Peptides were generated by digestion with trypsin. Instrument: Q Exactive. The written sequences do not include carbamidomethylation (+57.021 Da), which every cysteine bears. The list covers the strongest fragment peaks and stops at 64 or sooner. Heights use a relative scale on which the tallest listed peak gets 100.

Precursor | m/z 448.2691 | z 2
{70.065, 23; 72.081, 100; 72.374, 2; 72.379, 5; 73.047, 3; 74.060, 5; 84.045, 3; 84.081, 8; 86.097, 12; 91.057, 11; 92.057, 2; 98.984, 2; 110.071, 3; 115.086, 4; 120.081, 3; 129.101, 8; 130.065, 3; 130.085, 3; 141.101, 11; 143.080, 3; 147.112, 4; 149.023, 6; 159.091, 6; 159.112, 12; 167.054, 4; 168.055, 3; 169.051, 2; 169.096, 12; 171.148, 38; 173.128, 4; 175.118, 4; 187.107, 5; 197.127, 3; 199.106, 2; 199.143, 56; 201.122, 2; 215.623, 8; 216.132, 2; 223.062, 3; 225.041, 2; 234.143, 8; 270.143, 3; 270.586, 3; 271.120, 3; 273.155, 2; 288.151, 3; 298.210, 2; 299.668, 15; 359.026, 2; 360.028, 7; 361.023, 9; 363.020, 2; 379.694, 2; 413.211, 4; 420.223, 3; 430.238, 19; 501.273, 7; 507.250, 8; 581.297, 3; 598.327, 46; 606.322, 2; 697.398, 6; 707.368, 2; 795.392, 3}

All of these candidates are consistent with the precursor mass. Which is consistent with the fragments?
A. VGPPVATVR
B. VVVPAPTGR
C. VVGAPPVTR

VVVPAPTGR (B).

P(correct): 99%
Peak assignments: 72.081 imm. V | 199.143 b2 | 598.327 y6 | 171.148 a2 | 70.065 imm. P | 430.238 y4 | 299.668 y6++ | 169.096 internal PA | 141.101 internal PA-CO | 215.623 y4++ | 501.273 y5 | 697.398 y7 | 74.060 imm. T | 175.118 y1 | 413.211 y4-NH3 | 270.143 internal APT | 197.127 internal VP | 581.297 y6-NH3 | 298.210 b3 | 199.106 internal PT
Likely also present: VSTVSWSK, charge 2, m/z 447.24; its peaks: 147.112 y1 | 187.107 b2 | 234.143 y2 | 288.151 b3 | 420.223 y3 | 507.250 y4 | 606.322 y5 | 707.368 y6